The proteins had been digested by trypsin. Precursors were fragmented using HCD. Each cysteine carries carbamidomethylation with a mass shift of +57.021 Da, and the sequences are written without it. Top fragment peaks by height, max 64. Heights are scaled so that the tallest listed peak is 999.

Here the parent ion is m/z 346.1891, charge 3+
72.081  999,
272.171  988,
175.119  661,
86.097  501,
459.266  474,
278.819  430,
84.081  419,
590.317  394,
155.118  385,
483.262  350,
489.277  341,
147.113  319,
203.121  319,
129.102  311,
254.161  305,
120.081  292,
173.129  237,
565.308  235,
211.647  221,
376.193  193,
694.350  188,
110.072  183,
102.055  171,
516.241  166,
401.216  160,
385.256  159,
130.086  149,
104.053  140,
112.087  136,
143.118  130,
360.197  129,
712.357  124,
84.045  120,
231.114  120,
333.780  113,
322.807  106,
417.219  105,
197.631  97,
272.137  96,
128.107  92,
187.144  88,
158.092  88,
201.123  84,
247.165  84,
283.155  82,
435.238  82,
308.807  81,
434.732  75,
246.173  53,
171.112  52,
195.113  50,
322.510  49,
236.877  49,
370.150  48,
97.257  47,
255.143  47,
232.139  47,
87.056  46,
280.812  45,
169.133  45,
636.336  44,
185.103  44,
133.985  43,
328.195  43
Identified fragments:
ion	m/z
immonium V	72.081
y2	272.171
y1	175.119
y8 2+	483.262
y2-H2O	254.161
internal PRPVD	565.308
y6-H2O	694.350
immonium E	102.055
y4	516.241
y3	401.216
immonium R-NH3	112.087
y6	712.357
immonium E-H2O	84.045
y1-NH3	158.092
y7 2+	434.732
y8 3+	322.510
y2-NH3	255.143
b6	636.336
Interpretation: APRPVDEPR (prob. 99%)
Modifications: none | Formula: C44H73N15O14 | Calculated monoisotopic mass: 1035.5461 Da | Bonds covered: 7 of 8 | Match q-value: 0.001 | Stretches of unproven order: P4-V5